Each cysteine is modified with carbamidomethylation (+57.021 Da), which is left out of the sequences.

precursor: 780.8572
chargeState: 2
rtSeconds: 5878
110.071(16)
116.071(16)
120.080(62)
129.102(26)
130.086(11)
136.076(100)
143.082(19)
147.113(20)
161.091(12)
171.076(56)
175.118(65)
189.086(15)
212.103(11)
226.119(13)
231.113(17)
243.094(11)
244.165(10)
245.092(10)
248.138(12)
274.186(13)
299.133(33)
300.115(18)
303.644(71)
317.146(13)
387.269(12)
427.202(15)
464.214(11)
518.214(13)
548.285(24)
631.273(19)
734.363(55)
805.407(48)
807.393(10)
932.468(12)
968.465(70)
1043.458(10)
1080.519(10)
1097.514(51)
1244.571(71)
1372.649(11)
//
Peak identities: nothing assigned
Call: none found
Precursor neutral mass: 1559.700 Da

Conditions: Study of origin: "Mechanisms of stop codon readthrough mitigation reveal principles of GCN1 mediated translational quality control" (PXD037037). The study covers Caenorhabditis elegans and Homo sapiens. Proteins were subjected to digestion with trypsin. Data were collected with HCD fragmentation on Q Exactive HF.